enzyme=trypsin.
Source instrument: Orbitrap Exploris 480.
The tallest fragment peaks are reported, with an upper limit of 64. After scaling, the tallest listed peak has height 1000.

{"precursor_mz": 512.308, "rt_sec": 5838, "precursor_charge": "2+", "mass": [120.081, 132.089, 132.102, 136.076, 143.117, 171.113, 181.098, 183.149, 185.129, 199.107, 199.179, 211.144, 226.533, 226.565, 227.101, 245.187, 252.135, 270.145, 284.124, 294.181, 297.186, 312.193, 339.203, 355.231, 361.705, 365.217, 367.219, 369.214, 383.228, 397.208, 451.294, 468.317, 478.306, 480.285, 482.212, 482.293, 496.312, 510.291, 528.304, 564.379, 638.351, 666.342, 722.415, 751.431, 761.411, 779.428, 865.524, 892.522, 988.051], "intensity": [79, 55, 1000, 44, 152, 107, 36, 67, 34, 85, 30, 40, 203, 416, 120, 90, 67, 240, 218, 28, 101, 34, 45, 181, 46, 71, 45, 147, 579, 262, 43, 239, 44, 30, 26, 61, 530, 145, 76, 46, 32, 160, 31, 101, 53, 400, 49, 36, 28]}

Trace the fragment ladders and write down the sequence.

Precursor m/z = 512.308, charge = 2+, neutral mass = 1022.601 Da.

Here is the y series, read from the C-terminus and starting from water plus a proton (19.018):
y1 132.102: +113.084 = L/I
y2 245.187: +113.085 = L/I
y? 528.304: +283.117 = a gap (could be P + W, in either order)
Beyond the last y ion, up to the whole peptide (MH+): 495.30 = unidentified residues

The b ions, taken from the N-terminus, build up from a proton (1.007):
b2 211.144: +210.137 = a gap (could be L/I + P, in either order)
b3 312.193: +101.049 = T
b4 383.228: +71.035 = A
b5 496.312: +113.084 = L/I
b7 722.415: +226.103 = a gap (could be E + P, in either order)
b8 779.428: +57.013 = G
b9 892.522: +113.094 = L/I
Gap from the last b ion to MH+ - H2O: 113.08 = L/I

Putting the steps together: [210.137 Da]TAL[226.103 Da]GLL. This is not a full sequence. Read L as L or I.

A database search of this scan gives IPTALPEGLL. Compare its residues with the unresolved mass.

210.137: IP, 210.137 by calculation
226.103: PE, 226.095 by calculation
Its calculated mass is 1022.601 Da, and the precursor gives 1022.601.

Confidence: 99%
Interpreted peaks: 132.10 [y1]; 143.12 [GL-28 internal]; 171.11 [GL internal]; 181.10 [PT-18 internal]; 183.15 [a2]; 185.13 [AL internal]; 199.11 [PT internal]; 211.14 [b2]; 227.10 [PE internal]; 245.19 [y2]; 252.14 [PTA-18 internal]; 270.15 [PTA internal]; 284.12 [PEG internal]; 294.18 [b3-18]; 312.19 [b3]; 355.23 [a4]; 365.22 [b4-18]; 383.23 [b4]; 397.21 [LPEG internal]; 468.32 [a5]; 478.31 [b5-18]; 480.29 [PTALP internal]; 496.31 [b5]; 510.29 [y5-18]; 528.30 [y5]; 722.42 [b7]; 751.43 [a8]; 761.41 [b8-18]; 779.43 [b8]; 892.52 [b9]